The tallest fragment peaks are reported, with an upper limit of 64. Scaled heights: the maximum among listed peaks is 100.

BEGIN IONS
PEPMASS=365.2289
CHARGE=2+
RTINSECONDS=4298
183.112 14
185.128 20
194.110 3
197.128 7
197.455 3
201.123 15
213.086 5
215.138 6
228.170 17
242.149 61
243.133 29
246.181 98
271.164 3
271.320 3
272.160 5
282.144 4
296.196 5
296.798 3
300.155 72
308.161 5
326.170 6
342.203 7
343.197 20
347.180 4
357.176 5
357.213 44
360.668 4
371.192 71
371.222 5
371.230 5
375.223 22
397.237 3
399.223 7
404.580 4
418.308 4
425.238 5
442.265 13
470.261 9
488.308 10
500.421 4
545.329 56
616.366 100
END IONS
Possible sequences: {"IAGLEVK": "99%"}
Chemical formula: C33H60N8O10 | Calculated mass: 728.4432 Da | Error: +0.0 ppm | Share of listed intensity explained: 80% | Cleavages seen: 5 of 6 | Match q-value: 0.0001 | Source protein: Chaperone protein DnaK (dnaK, Q8KEP3) | Position in protein: 157-163 | Observed mass: 728.443 Da
Assigned peaks: b2 at 185.13; int(LE-28) at 215.14; y2-18 at 228.17; b3 at 242.15; int(LE) at 243.13; y2 at 246.18; int(GLE-18) at 282.14; int(GLE) at 300.16; int(LEV) at 342.20; y3-18 at 357.21; int(AGLE) at 371.19; y3 at 375.22; int(GLEV) at 399.22; y4 at 488.31; y5 at 545.33; y6 at 616.37

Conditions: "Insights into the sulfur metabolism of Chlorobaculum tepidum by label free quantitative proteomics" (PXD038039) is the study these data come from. organism=Chlorobaculum tepidum TLS. The proteins were cleaved with trypsin. Fragmentation was done with HCD.